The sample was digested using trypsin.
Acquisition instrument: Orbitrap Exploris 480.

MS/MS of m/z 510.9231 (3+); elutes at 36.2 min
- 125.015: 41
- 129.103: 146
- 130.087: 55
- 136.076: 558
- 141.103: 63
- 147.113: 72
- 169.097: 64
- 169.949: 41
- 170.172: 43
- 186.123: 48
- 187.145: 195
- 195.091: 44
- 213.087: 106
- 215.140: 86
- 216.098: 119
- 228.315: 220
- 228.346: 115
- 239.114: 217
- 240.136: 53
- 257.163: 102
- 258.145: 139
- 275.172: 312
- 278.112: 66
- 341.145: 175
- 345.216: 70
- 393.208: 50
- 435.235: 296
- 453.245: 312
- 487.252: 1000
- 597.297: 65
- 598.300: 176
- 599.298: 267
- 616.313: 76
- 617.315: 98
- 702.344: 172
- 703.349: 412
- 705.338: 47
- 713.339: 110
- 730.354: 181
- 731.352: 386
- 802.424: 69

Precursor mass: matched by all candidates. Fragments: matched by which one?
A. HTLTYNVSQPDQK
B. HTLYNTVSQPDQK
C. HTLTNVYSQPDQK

A, HTLTYNVSQPDQK. Matched b and y ions by option: 8 for A, 6 for B and 6 for C.

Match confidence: 0.99
Assignments: y1 = 147.113; y2 = 275.172; y4 = 487.252; y6 = 702.344; b2 = 239.114; b4 = 453.245; b5 = 616.313; b6 = 730.354; y1-18 = 129.103; y1-17 = 130.087; y2-18 = 257.163; y2-17 = 258.145; y5-18 = 597.297; b4-18 = 435.235; b5-18 = 598.300; TL-28 internal = 187.145; PD internal = 213.087; TL internal = 215.140; SQ internal = 216.098; YN internal = 278.112; QPD internal = 341.145; imm Y = 136.076